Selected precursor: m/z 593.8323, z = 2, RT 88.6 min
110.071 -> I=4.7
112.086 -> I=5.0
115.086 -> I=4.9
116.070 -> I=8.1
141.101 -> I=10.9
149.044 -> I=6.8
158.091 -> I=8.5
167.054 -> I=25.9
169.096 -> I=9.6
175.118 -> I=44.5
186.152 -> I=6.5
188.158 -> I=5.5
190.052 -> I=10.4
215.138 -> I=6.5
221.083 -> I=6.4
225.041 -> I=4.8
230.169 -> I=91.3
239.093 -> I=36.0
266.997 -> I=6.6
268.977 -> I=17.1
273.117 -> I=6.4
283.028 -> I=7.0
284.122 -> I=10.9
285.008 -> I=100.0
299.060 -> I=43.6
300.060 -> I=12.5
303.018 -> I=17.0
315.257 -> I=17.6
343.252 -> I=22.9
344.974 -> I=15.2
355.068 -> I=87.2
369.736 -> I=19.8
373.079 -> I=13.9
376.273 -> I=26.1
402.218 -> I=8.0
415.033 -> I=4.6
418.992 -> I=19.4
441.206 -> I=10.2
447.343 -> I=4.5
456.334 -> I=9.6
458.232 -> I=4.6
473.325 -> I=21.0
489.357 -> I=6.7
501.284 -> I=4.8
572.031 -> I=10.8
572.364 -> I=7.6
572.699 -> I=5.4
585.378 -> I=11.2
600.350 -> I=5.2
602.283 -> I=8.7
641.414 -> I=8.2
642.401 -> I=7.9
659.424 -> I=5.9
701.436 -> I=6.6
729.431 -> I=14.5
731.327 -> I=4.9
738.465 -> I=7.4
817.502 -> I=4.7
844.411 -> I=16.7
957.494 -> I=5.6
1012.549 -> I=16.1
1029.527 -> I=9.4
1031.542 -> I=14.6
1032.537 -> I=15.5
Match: [+229.1629]-IIEGSPADR
Conf.: almost certain, 99%
Precursor error: -4.7 ppm | Matched intensity: 32% | Bond coverage: 6 of 8 | Precursor neutral mass: 1185.650 Da
Identified fragments: 112.086 [R-NH3 immonium], 158.091 [y(1)-NH3], 175.118 [y(1)], 230.169 [whole tag], 273.117 [y(2)-NH3], 284.122 [int(PAD)], 315.257 [a(1)], 343.252 [b(1)], 441.206 [y(4)-NH3], 456.334 [b(2)], 458.232 [y(4)], 585.378 [b(3)], 602.283 [y(6)], 642.401 [b(4)], 701.436 [a(5)], 729.431 [b(5)], 731.327 [y(7)], 844.411 [y(8)], 1012.549 [b(8)]

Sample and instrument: Species listed for the study: Mus musculus and Rattus norvegicus. The digestion used trypsin. Instrument for these spectra: Q Exactive HF.